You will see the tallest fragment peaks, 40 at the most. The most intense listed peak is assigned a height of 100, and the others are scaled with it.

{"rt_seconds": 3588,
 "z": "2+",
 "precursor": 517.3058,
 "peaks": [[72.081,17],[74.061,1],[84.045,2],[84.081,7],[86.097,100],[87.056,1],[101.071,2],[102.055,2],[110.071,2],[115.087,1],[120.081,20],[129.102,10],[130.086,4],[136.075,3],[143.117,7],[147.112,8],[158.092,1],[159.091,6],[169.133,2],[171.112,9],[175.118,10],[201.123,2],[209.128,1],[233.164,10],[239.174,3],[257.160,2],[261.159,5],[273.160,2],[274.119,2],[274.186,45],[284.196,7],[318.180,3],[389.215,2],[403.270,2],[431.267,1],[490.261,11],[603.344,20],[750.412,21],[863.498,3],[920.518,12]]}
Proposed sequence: LGLFLTDVR
Confidence: 0.99
Modified residues: none
Error: +0.3 ppm
Neutral mass: 1032.597 Da
Annotation:
72.081 → Imm-V
74.061 → Imm-T
86.097 → Imm-L/I
120.081 → Imm-F
143.117 → a2
158.092 → y1-17
171.112 → b2
175.118 → y1
233.164 → internal LF-28
257.160 → y2-17
261.159 → internal LF
274.186 → y2
284.196 → b3
318.180 → internal GLF
389.215 → y3
403.270 → a4
431.267 → b4
490.261 → y4
603.344 → y5
750.412 → y6
863.498 → y7
920.518 → y8

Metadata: This sample is of Phaeodactylum tricornutum origin. The sample: material: cells. Peptides were generated by digestion with trypsin. Measurements were performed with Q Exactive Plus as the instrument.